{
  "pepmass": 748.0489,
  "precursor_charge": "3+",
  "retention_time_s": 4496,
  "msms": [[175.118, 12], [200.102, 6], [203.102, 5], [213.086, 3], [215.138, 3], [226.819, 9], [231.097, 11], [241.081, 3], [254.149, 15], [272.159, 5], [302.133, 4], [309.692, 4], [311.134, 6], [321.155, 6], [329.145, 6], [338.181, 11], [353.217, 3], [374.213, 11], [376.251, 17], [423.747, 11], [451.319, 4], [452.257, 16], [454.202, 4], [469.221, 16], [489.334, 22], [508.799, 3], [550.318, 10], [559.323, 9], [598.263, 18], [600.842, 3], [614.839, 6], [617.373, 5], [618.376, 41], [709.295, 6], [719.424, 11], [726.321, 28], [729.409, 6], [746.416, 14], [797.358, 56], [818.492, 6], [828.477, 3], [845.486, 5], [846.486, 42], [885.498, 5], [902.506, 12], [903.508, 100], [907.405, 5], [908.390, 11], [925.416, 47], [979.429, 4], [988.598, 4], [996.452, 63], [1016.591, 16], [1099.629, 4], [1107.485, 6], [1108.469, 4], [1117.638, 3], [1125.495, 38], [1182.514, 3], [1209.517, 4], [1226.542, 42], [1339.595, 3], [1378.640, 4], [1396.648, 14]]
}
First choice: [TMTpro]-ALEEVGLTEAQAQEMYR - 99%
Mods: a TMTpro tag on the N-terminus; Theoretical neutral mass: 2241.1272 Da; Precursor mass error: -1.0 ppm; Cleavages seen: 15 of 16; Measured neutral mass: 2241.125 Da; Order not fixed by the main ion series: E4-V5
Explained peaks: 175.118 -> y1; 200.102 -> int AQ; 203.102 -> int TE-CO; 213.086 -> int TE-H2O; 215.138 -> int LT; 231.097 -> int TE; 254.149 -> int GLT-H2O; 272.159 -> int GLT; 302.133 -> int TEA; 311.134 -> int EAQ-H2O; 321.155 -> y2-NH3; 329.145 -> int EAQ; 338.181 -> y2; 376.251 -> b1; 454.202 -> y7-H2O++; 469.221 -> y3; 489.334 -> b2; 598.263 -> y4; 618.376 -> b3; 709.295 -> y5-NH3; 726.321 -> y5; 729.409 -> b4-H2O; 797.358 -> y6; 818.492 -> a5; 828.477 -> b5-H2O; 846.486 -> b5; 885.498 -> b6-H2O; 903.508 -> b6; 907.405 -> y7-H2O; 908.390 -> y7-NH3; 925.416 -> y7; 979.429 -> y8-NH3; 988.598 -> a7; 996.452 -> y8; 1016.591 -> b7; 1099.629 -> b8-H2O; 1107.485 -> y9-H2O; 1108.469 -> y9-NH3; 1117.638 -> b8; 1125.495 -> y9; 1209.517 -> y10-NH3; 1226.542 -> y10; 1378.640 -> y12-H2O; 1396.648 -> y12

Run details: Digestion enzyme: trypsin. Run on Orbitrap Fusion Lumos.